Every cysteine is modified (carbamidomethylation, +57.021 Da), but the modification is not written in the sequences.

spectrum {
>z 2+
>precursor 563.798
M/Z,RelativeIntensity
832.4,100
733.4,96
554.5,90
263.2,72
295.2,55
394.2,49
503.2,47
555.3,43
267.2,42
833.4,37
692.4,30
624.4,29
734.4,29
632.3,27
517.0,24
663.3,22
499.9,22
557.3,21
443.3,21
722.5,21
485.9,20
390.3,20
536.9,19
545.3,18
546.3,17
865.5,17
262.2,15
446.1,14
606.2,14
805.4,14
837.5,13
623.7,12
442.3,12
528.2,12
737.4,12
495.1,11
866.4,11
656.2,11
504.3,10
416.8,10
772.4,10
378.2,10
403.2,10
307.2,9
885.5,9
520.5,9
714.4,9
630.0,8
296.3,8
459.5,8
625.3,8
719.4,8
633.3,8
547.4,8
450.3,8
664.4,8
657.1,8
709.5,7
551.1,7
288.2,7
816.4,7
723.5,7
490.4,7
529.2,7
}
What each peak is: 262.2 (y2); 390.3 (y3); 503.2 (y4); 632.3 (y5); 733.4 (y6); 832.4 (y7); 416.8 (y7^2+); 490.4 (y8^2+); 295.2 (b2); 394.2 (b3); 624.4 (b5); 737.4 (b6); 865.5 (b7); 606.2 (b5-18); 719.4 (b6-18); 267.2 (a2); 554.5 (precursor-18^2+); 504.3 (y4 M+1); 625.3 (b5 M+1); 633.3 (y5 M+1); 734.4 (y6 M+1); 833.4 (y7 M+1); 866.4 (b7 M+1)
Call: FFVTELQSR (prob. 0.99)
Modifications: none
Elemental formula: C52H79N13O15
Backbone bonds with an ion: 7 of 8
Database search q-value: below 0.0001
Observed mass: 1125.581 Da
Order not shown by the fragments: S8-R9

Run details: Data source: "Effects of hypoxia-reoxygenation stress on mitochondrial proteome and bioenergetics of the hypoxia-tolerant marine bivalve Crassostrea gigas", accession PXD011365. Derived from Magallana gigas. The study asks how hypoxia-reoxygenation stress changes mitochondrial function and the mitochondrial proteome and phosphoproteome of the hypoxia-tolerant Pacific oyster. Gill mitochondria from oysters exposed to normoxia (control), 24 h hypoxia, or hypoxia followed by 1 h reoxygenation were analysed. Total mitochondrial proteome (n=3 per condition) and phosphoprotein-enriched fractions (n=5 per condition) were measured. Peptides were produced with trypsin as the protease. Fragments were measured at unit resolution, so match them within 0.5 m/z.